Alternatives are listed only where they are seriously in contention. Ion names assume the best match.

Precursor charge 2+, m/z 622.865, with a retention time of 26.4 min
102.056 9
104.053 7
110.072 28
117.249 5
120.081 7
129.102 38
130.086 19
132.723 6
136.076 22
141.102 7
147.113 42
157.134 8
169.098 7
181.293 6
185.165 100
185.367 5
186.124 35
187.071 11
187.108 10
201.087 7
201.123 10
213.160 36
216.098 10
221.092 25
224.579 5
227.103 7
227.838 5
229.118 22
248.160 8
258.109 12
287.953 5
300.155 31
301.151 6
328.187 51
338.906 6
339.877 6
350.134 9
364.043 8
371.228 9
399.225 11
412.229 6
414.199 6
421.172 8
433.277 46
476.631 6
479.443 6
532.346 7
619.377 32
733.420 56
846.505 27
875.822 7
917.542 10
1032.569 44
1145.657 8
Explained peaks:
185.165 → a2
733.420 → y6
328.187 → b3
433.277 → y3
1032.569 → y9
147.113 → y1
129.102 → y1-H2O
213.160 → b2
619.377 → y5
300.155 → int LDA
846.505 → y7
229.118 → int LD
130.086 → y1-NH3
187.071 → int DA
399.225 → b4
187.108 → int SV
201.123 → int LD-CO
917.542 → y8
371.228 → a4
1145.657 → y10
248.160 → y2
169.098 → int SV-H2O
532.346 → y4
414.199 → int DALN
301.151 → int NSV
Best hit: VLDALNSVK[Carbamidomethyl]TK [high]
Modifications: carbamidomethylation on K9
Chemical formula: C54H97N15O18
Intensity explained: 70%
Backbone bonds with an ion: 10 of 10
Source protein: Carbonic anhydrase 1 (Ca1, P13634)
Residues whose order the peaks leave open: none

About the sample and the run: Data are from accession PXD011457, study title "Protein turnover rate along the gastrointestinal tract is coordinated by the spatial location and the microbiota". The sample is from Mus musculus. The sample: treatment: germ-free. Enzyme used for proteolysis: trypsin. Precursor fragmentation: HCD.